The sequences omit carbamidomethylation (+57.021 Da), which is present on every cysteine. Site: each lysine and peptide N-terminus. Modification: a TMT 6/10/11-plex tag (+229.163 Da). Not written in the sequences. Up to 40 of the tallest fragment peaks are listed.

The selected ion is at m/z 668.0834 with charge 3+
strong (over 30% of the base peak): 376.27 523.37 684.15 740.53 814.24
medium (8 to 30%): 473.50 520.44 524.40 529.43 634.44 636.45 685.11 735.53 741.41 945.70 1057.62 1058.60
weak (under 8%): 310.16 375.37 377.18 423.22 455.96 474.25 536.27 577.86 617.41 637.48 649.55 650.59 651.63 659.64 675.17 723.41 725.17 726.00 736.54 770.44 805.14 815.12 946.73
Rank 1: ILSVQGTEPLVLFK, firm
Mods: only the fixed ones
Calculated mass: 2001.2280 Da
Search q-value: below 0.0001
Source protein: Nucleolar protein 11 (NOL11, Q9H8H0)
Protein positions: 112-125
Neutral mass: 2001.228 Da
Assignments:
- 376.27: y1
- 523.37: y2
- 636.45: y3
- 735.53: y4
- 945.70: y6
- 473.50: y6^2+
- 770.44: b5
- 1057.62: b8
- 577.86: b9^2+
- 634.44: b10^2+
- 684.15: b11^2+
- 740.53: b12^2+
- 814.24: b13^2+
- 455.96: b7-H2O^2+
- 520.44: b8-H2O^2+
- 805.14: b13-H2O^2+
- 377.18: y1 iso1
- 524.40: y2 iso1
- 637.48: y3 iso1
- 736.54: y4 iso1
- 946.73: y6 iso1
- 1058.60: b8 iso1

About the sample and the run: The biological source of the sample is Homo sapiens. Protease: trypsin. Acquisition details: instrument Orbitrap Fusion, fragmentation CID. Fragments were measured at unit resolution, so match them within 0.5 m/z.